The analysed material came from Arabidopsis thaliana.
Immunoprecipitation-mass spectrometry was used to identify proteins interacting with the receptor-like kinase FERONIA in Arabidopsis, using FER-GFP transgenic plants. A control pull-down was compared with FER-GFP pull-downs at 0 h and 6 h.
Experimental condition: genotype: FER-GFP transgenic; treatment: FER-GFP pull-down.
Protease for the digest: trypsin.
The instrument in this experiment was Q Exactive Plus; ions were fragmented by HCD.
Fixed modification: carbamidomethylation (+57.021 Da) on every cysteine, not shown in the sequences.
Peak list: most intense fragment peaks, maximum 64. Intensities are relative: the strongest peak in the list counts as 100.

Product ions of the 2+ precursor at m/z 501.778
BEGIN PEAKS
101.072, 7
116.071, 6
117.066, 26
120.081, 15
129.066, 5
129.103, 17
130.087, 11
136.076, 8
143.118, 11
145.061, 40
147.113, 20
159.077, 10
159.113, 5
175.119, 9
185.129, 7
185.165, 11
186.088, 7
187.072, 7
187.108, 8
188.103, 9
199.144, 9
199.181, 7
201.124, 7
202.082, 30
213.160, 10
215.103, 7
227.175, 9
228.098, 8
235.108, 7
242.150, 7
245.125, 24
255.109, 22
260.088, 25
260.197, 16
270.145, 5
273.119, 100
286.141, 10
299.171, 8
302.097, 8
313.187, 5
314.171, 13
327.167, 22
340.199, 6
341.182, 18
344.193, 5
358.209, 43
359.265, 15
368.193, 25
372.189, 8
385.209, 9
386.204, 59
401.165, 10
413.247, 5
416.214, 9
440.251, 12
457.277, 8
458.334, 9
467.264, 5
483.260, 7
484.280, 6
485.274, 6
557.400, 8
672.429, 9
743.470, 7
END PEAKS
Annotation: 147.113 -> y1 | 260.197 -> y2 | 359.265 -> y3 | 458.334 -> y4 | 557.400 -> y5 | 672.429 -> y6 | 743.470 -> y7 | 145.061 -> b2 | 260.088 -> b3 | 129.103 -> y1-H2O | 130.087 -> y1-NH3 | 117.066 -> a2 | 286.141 -> ADV internal | 302.097 -> DAD internal | 314.171 -> DVV internal | 385.209 -> ADVV internal | 401.165 -> DADV internal
Suggested sequence: SGDADVVVLK (prob. 0.99)
Formula: C43H75N11O16 | Share of listed intensity explained: 29% | Measured neutral mass: 1001.541 Da | Stretches of unproven order: S1-G2